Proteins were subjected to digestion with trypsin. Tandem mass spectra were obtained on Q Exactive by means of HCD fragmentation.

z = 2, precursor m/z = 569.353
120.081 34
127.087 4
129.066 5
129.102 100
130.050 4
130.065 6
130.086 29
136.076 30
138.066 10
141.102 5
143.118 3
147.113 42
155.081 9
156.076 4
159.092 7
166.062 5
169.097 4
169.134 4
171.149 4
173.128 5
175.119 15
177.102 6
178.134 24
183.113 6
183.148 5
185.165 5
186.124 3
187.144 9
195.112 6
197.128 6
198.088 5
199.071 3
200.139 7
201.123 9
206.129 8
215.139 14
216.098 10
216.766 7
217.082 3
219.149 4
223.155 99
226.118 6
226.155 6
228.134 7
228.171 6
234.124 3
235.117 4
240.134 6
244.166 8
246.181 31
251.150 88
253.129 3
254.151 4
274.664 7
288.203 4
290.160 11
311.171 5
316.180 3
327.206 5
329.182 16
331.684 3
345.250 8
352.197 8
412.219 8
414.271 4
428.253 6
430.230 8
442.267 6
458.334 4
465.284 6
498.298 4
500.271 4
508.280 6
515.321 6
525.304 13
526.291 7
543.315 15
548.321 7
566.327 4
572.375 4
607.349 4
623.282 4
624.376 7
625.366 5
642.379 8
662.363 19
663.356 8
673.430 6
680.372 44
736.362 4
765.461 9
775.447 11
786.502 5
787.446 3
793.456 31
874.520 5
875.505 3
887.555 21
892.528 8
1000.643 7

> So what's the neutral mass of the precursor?
Mass (neutral) 1136.691 Da, computed as (m/z − 1.00728) × 2.

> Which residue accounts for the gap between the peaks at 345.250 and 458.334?
A gap of 113.084 fits leucine or isoleucine (L/I), residue mass 113.084.

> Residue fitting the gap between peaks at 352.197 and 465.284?
They sit 113.087 apart, and that matches leucine or isoleucine (L/I) (residue mass 113.084).

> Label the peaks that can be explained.
y1-H2O = 129.102, y1-NH3 = 130.086, y1 = 147.113, internal LT-CO = 187.144, internal LT-H2O = 197.128, internal TN-H2O = 198.088, internal NL-CO = 200.139, internal LT = 215.139, internal TN = 216.098, a2 = 223.155, internal NL = 228.134, y2-H2O = 228.171, y2 = 246.181, b2 = 251.150, b5-H2O²⁺ = 274.664, internal LTN-H2O = 311.171, internal LTN = 329.182, b6-H2O²⁺ = 331.684, y3 = 345.250, b3 = 352.197, internal TNLV = 428.253, internal TLTN = 430.230, internal LTNL = 442.267, y4 = 458.334, b4 = 465.284, b5-H2O = 548.321, b5 = 566.327, y5 = 572.375, b6-H2O = 662.363, y6 = 673.430, b6 = 680.372, a7 = 765.461, b7-H2O = 775.447, y7 = 786.502, b7 = 793.456, b8-H2O = 874.520, b8-NH3 = 875.505, y8 = 887.555, b8 = 892.528, y9 = 1000.643

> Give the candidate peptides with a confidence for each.
HLTLTNLVVK, very high

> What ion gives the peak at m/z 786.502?
m/z 786.502 = y7; the last 7 residues (LTNLVVK), charge 1+.

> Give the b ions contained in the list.
b2, b3, b4, b5, b6, b7 and b8.